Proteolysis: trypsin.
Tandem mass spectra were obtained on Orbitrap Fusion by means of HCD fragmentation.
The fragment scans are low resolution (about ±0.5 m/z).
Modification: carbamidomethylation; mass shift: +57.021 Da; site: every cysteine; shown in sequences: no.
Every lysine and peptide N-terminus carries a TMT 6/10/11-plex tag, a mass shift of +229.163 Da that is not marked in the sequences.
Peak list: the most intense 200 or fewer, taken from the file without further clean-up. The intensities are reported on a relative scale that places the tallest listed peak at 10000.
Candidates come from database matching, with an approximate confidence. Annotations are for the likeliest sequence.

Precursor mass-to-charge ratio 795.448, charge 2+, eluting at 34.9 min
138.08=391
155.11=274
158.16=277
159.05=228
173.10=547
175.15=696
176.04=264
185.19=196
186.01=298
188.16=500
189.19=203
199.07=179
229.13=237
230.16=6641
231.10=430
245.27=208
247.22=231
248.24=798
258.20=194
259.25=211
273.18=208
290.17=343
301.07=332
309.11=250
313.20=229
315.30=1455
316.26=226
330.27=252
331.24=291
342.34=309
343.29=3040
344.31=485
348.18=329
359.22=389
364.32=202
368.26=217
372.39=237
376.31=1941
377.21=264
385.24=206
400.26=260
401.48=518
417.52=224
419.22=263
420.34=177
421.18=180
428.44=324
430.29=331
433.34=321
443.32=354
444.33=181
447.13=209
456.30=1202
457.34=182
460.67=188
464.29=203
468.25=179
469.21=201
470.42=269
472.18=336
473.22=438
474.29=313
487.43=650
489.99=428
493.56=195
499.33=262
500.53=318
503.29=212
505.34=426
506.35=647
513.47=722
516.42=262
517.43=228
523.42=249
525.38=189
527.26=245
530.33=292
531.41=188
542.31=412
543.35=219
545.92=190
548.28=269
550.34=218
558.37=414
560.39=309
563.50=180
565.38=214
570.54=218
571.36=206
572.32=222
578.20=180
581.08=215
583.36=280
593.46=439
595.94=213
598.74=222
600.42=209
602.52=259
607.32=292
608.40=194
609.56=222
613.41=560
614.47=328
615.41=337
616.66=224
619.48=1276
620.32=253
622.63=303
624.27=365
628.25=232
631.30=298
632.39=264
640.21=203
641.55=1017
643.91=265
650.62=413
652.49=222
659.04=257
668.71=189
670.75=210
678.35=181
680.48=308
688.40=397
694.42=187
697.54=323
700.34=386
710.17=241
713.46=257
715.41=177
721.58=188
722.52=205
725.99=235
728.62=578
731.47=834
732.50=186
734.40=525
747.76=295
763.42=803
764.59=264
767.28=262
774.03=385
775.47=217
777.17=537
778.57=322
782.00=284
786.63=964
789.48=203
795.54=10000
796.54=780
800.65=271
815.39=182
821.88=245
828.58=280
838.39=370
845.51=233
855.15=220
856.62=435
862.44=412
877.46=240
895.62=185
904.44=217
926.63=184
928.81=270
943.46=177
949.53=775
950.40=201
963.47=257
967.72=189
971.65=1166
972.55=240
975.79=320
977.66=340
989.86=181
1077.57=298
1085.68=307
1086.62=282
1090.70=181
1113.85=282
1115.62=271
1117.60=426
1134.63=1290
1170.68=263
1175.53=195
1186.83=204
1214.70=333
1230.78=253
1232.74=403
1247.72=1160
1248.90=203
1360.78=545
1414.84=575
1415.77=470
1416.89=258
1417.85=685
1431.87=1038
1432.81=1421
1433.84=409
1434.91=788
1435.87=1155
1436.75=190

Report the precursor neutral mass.
(m/z − 1.00728) × 2 = 1588.881 Da.

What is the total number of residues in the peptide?
10 amino acid residues.

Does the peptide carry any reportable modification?
No, none.

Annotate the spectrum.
{"376.31": "y1", "505.34": "y2", "619.48": "y3", "734.40": "y4", "949.53": "y6", "1077.57": "y7", "1134.63": "y8", "1247.72": "y9", "343.29": "b1", "456.30": "b2", "513.47": "b3", "641.55": "b4", "728.62": "b5", "856.62": "b6", "971.65": "b7", "1085.68": "b8", "1214.70": "b9", "487.43": "y2-18", "845.51": "y5-17", "315.30": "a1", "428.44": "a2", "613.41": "a4", "786.63": "p-18^2", "377.21": "y1 iso1", "457.34": "b2 iso1", "620.32": "y3 iso1", "950.40": "y6 iso1", "972.55": "b7 iso1", "1248.90": "y9 iso1"}

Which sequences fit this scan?
LLGQSQDNEK (0.99)

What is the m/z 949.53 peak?
The ion observed at m/z 949.53 is y6. It represents the last 6 residues (SQDNEK), charge 1+.